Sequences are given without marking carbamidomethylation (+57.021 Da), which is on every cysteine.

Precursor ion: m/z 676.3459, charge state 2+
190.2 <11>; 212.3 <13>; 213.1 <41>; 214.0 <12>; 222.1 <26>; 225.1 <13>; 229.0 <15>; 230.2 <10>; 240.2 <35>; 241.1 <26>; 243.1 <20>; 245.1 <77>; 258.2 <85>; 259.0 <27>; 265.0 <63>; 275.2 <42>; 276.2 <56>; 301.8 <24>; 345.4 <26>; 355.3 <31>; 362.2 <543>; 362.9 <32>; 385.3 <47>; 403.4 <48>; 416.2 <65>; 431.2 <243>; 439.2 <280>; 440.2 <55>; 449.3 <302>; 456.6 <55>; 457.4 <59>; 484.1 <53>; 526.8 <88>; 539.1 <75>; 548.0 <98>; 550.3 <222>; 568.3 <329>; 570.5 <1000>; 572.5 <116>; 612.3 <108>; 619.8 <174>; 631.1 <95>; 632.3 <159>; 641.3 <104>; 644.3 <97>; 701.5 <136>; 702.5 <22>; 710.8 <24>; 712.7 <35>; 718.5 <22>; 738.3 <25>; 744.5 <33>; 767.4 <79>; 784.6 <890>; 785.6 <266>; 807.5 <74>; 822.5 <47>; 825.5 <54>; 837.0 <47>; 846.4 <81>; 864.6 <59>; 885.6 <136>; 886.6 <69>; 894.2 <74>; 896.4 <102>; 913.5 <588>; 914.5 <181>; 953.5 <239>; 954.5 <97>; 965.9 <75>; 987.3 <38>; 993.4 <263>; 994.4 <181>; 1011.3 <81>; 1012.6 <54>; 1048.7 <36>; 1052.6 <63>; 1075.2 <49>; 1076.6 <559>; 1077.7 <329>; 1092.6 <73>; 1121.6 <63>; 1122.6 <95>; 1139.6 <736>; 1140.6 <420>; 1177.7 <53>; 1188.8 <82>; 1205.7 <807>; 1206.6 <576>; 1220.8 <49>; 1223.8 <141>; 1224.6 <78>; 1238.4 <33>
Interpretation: LVSVNRDEYQ(+0.98)K
Conf.: 98%
Other possibilities: nothing close
PTMs: deamidation on Q10
Molecular formula: C58H94N16O21
Theoretical neutral mass: 1350.6779 Da
Error: -0.5 ppm
Intensity explained: 62%
Cleavages seen: 8 of 10
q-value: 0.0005
Protein's organism: Bacillus subtilis
Observed mass: 1350.677 Da
Labelled peaks:
b2 213.1
y2-H2O 258.2
y2 276.2
y3 439.2
y3 isotope 440.2
y8++ 526.8
y4-H2O 550.3
y4 568.3
y9++ 570.5
y10++ 619.8
b7-NH3 767.4
b7 784.6
b7 isotope 785.6
y6-NH3 822.5
b8-NH3 896.4
b8 913.5
b8 isotope 914.5
y7 953.5
y7 isotope 954.5
y8 1052.6
b9 1076.6
b9 isotope 1077.7
y9-H2O 1121.6
y9 1139.6
y9 isotope 1140.6
b10 1205.7
b10 isotope 1206.6

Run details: Sample organism: Bacillus subtilis subsp. subtilis str. 168. Sample details: strain: 168; material: cells; medium: LB; extract: anti-FLAG affinity pull-down, in-gel tryptic digest. Proteins were digested with trypsin. Instrument of acquisition: Q Exactive Plus. Low-resolution MS/MS; allow 0.5 m/z on fragment masses.